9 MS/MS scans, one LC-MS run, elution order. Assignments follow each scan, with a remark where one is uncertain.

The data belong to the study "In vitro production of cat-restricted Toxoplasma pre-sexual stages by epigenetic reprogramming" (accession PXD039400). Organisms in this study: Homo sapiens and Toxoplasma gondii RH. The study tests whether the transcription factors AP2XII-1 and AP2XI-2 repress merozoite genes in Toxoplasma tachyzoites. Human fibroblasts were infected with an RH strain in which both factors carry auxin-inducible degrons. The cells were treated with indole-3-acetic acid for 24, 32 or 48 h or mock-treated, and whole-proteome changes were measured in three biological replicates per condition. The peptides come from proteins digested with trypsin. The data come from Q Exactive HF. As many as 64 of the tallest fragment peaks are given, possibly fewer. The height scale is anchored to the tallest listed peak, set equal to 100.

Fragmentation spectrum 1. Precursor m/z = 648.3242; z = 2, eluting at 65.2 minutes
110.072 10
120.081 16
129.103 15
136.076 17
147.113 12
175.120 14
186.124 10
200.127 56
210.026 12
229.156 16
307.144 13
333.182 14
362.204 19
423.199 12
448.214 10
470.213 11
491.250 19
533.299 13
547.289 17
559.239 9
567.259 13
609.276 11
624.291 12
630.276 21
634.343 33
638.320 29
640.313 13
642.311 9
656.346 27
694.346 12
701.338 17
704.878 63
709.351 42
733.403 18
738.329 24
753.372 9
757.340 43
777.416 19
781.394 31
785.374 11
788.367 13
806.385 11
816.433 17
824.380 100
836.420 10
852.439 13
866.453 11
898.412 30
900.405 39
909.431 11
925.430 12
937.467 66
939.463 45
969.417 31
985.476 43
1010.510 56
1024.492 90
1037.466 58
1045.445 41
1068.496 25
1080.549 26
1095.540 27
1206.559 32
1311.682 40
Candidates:
* AGAASLDAFESQK at M+1 (confidence 99%)
Modifications: none
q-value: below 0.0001
Protein's organism: Toxoplasma gondii
Peaks accounted for: 147.113 y1+; 362.204 y3+; 491.250 y4+; 638.320 y5+; 709.351 y6+; 824.380 y7+; 937.467 y8+; 1024.492 y9+; 1095.540 y10+; 129.103 y1-H2O+; 1206.559 y12-NH3+; 120.081 Imm-F

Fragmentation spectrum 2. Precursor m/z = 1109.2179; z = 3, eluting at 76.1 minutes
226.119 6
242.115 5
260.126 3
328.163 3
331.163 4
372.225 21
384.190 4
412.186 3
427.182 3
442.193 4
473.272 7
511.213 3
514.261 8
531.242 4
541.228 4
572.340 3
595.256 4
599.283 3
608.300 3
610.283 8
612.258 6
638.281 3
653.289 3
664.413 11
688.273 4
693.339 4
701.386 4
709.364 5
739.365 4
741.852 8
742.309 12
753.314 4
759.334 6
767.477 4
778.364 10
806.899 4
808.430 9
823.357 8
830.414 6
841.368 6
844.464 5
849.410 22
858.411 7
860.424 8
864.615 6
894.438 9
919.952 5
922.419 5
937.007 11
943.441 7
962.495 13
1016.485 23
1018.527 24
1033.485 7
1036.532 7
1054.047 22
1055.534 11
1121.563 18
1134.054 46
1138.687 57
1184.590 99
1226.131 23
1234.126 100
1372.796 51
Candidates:
* TSAAAENNVVTC(+57.02)AYGQNSNPHPLKVEVTPQK at M+1 (confidence 99%)
Modifications: carbamidomethylation on C12
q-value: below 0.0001
Protein's organism: Toxoplasma gondii
Peaks accounted for: 372.225 y3+; 473.272 y4+; 572.340 y5+; 701.386 y6+; 1138.687 y10+; 1372.796 y12+; 844.464 y15++; 937.007 y17++; 1018.527 y18++; 1054.047 y19++; 1134.054 y20++; 1184.590 y21++; 1234.126 y22++; 260.126 b3+; 331.163 b4+; 531.242 b6+; 759.334 b8+; 858.411 b9+; 242.115 b3-H2O+; 384.190 b5-H2O+; 742.309 b8-NH3+; 841.368 b9-NH3+; 226.119 internal-PQ; 328.163 internal-NNV

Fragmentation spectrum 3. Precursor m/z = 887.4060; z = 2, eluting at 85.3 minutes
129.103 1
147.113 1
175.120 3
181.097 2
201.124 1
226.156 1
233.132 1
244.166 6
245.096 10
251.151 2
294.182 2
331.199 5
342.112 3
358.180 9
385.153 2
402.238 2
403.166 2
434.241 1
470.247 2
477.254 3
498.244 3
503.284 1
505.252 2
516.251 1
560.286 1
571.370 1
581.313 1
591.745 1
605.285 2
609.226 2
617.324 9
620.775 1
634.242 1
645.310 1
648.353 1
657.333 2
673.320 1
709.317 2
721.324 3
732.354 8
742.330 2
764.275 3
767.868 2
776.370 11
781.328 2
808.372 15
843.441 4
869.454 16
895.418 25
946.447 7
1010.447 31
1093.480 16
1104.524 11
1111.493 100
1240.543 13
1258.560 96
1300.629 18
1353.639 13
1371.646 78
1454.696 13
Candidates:
* ASPM(+15.99)LFTDYDNTASPK (confidence 98%)
Modifications: oxidation on M4
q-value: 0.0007
Protein's organism: Toxoplasma gondii
Cleavage: one end was not made by the enzyme
Peaks accounted for: 147.113 y1+; 244.166 y2+; 331.199 y3+; 402.238 y4+; 503.284 y5+; 617.324 y6+; 732.354 y7+; 895.418 y8+; 1010.447 y9+; 1111.493 y10+; 1258.560 y11+; 1371.646 y12+; 808.372 y14++; 403.166 b4+; 516.251 b5+; 129.103 y1-H2O+; 226.156 y2-H2O+; 1093.480 y10-H2O+; 1240.543 y11-H2O+; 620.775 y11-H2O++; 1353.639 y12-H2O+; 776.370 y14-CH4SO++; 385.153 b4-H2O+; 498.244 b5-H2O+; 645.310 b6-H2O+; 245.096 internal-PM(+15.99); 358.180 internal-PM(+15.99)L; 505.252 internal-PM(+15.99)LF; 721.324 internal-PM(+15.99)LFTD

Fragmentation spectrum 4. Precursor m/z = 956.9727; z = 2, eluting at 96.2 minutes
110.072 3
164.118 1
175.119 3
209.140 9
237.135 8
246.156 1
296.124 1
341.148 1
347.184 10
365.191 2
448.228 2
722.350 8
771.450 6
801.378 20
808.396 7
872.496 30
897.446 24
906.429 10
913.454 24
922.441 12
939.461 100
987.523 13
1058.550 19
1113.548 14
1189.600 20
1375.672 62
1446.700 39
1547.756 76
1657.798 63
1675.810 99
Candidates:
* HVQTAGEMADTLQNQLR at M+1 (confidence 99%)
Modifications: none
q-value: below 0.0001
Protein's organism: Toxoplasma gondii
Peaks accounted for: 175.119 y1+; 771.450 y6+; 872.496 y7+; 987.523 y8+; 1058.550 y9+; 1189.600 y10+; 1375.672 y12+; 1446.700 y13+; 1547.756 y14+; 1675.810 y15+; 237.135 b2+; 365.191 b3+; 1657.798 y15-H2O+; 347.184 b3-H2O+; 448.228 b4-H2O+; 209.140 a2+; 110.072 Imm-H

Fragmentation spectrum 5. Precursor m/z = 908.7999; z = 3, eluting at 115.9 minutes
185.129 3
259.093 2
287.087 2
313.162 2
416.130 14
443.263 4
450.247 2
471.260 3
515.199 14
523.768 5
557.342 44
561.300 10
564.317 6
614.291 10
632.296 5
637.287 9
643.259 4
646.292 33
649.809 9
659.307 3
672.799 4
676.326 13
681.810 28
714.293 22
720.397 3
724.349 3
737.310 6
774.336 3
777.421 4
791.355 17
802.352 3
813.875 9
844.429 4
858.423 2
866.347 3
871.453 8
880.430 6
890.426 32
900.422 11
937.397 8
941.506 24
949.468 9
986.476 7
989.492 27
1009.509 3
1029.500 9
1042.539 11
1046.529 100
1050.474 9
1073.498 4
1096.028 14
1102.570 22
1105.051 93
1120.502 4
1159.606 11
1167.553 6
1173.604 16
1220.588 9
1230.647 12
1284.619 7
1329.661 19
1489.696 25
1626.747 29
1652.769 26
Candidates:
* IAVTEPGTLTLHC(+57.02)GTETPTADPTLAR at M+2 (confidence 90%)
Modifications: carbamidomethylation on C13
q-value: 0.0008
Peaks accounted for: 557.342 y5+; 941.506 y9+; 471.260 y9++; 1042.539 y10+; 1329.661 y13+; 1489.696 y14+; 1626.747 y15+; 813.875 y15++; 1105.051 y21++; 185.129 b2+; 443.263 y4-NH3+; 1096.028 y21-H2O++

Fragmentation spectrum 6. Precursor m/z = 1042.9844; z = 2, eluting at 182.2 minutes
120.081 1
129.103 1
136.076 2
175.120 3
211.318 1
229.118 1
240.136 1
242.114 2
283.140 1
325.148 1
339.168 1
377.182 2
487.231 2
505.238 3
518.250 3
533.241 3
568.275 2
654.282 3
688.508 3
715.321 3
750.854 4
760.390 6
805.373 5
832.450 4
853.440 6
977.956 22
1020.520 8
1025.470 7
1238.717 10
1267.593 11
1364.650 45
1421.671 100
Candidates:
* GAPGSYQ(+0.98)GPSC(+57.02)LFLEEVDR at M+2 (confidence 80%)
* GAPGSYQGPSC(+57.02)LFLEEVDR at M+3 (confidence 5%)
Protein's organism: Toxoplasma gondii
Peaks accounted for (best match): 175.120 y1+; 518.250 y4+; 760.390 y6+; 1020.520 y8+; 1267.593 y10+; 1364.650 y11+; 1421.671 y12+; 977.956 y17++; 283.140 b4+; 533.241 b6+; 505.238 a6+; 229.118 internal-EV; 242.114 internal-PGS; 120.081 Imm-F; 136.076 Imm-Y

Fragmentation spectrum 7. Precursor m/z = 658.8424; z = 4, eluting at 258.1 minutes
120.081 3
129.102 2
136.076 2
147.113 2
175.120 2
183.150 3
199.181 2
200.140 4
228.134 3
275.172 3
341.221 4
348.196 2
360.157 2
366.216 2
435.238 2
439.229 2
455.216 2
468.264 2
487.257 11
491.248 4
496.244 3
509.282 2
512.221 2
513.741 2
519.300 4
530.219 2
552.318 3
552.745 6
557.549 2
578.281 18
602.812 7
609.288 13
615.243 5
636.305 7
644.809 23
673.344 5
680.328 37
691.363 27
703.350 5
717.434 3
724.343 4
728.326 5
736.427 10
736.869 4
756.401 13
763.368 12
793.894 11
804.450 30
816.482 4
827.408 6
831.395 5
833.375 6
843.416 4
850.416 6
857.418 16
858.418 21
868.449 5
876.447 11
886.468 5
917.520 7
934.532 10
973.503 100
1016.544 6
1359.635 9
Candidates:
* NN(+0.98)FPHLHENLAALNELLISSEGAK (confidence 60%)
* N(+0.98)NFPHLHENLAALNELLISSEGAK (confidence 35%)
Peaks accounted for (best match): 147.113 y1+; 275.172 y3+; 491.248 y5+; 578.281 y6+; 691.363 y7+; 804.450 y8+; 917.520 y9+; 886.468 y17++; 724.343 b6+; 552.745 b9++; 609.288 b10++; 644.809 b11++; 1359.635 b12+; 680.328 b12++; 736.869 b13++; 793.894 b14++; 858.418 b15++; 129.102 y1-H2O+; 200.140 y2-H2O+; 673.344 y7-H2O+; 228.134 internal-NL; 360.157 internal-N(+0.98)FP; 120.081 Imm-F

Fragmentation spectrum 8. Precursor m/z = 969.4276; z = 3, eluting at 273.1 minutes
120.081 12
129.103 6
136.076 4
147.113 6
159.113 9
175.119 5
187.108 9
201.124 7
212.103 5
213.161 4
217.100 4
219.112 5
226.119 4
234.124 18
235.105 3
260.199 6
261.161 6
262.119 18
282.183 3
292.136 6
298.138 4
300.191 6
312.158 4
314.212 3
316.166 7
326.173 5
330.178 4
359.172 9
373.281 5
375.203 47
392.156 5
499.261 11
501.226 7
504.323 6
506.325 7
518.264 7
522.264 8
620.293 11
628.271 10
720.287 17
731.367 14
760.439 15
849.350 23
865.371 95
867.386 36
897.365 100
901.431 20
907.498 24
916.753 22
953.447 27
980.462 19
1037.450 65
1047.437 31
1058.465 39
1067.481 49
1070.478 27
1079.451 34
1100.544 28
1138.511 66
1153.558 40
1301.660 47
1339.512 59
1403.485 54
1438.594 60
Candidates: no peptide assigned

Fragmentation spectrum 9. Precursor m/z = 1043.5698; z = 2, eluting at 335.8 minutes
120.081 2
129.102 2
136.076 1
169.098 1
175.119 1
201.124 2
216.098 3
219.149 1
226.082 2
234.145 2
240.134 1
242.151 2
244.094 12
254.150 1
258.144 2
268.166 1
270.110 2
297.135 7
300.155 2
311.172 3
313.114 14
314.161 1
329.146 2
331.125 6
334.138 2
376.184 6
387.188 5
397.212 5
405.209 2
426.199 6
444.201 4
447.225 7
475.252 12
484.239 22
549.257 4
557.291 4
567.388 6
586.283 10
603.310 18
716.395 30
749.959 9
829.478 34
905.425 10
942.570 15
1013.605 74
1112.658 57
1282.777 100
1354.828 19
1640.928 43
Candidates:
* NESLADTAGLVALLLQAQEK at M+2 (confidence 99%)
Modifications: none
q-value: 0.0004
Protein's organism: Toxoplasma gondii
Peaks accounted for: 475.252 y4+; 603.310 y5+; 716.395 y6+; 829.478 y7+; 942.570 y8+; 1013.605 y9+; 1112.658 y10+; 1282.777 y12+; 1640.928 y16+; 244.094 b2+; 331.125 b3+; 129.102 y1-H2O+; 258.144 y2-H2O+; 387.188 y3-NH3+; 586.283 y5-NH3+; 226.082 b2-H2O+; 313.114 b3-H2O+; 426.199 b4-H2O+; 216.098 a2+; 201.124 internal-SL; 242.151 internal-LQ; 300.155 internal-LAD; 329.146 internal-AQE